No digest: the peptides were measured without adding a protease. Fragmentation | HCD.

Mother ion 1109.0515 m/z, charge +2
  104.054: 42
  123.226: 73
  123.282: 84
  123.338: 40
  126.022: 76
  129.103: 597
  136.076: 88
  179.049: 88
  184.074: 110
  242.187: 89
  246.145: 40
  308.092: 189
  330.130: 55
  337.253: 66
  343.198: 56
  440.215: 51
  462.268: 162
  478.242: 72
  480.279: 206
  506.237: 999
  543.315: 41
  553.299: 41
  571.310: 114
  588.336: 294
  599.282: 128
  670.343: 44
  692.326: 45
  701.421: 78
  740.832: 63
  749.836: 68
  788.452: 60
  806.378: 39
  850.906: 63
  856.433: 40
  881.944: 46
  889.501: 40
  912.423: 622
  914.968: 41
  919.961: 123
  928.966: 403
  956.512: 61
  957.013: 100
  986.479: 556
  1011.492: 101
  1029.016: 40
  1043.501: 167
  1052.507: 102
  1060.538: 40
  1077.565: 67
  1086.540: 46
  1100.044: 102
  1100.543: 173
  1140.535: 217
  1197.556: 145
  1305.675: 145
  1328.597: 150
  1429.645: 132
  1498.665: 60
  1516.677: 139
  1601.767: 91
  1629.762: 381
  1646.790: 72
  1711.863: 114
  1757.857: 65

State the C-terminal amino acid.
L/I, leucine or isoleucine.

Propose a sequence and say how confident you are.
[Acetyl]-SYGRPPPDVEGMTSLKVDNL
Reliability: 0.99
Close rivals: none

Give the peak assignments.
104.05 is immonium M; 136.08 is immonium Y; 242.19 is int LK; 246.15 is y2; 343.20 is int KVD; 478.24 is a4; 506.24 is b4; 571.31 is y5-NH3; 588.34 is y5; 599.28 is b11 2+; 701.42 is y6; 749.84 is b14-H2O 2+; 788.45 is y7; 806.38 is b15-H2O 2+; 856.43 is y16 2+; 889.50 is y8; 912.42 is b8; 919.96 is b17-H2O 2+; 928.97 is b17 2+; 986.48 is b18 2+; 1011.49 is b9; 1043.50 is b19 2+; 1060.54 is y10-NH3; 1077.57 is y10; 1100.04 is precursor-H2O 2+; 1100.54 is precursor-NH3 2+; 1140.54 is b10; 1197.56 is b11; 1305.68 is y12; 1328.60 is b12; 1429.65 is b13; 1498.67 is b14-H2O; 1516.68 is b14; 1601.77 is a15; 1629.76 is b15; 1711.86 is y16; 1757.86 is b16

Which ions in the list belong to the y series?
y2, y5, y6, y7, y8, y10, y12 and y16.

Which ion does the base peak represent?
Ion b4 is the peak at m/z 506.237: the first 4 residues (SYGR), charge 1+.

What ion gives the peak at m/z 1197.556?
m/z 1197.556 is due to b11, that is, the first 11 residues (SYGRPPPDVEG), charge 1+.

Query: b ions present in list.
b4, b8, b9, b10, b11, b12, b13, b14, b15, b16, b17, b18 and b19.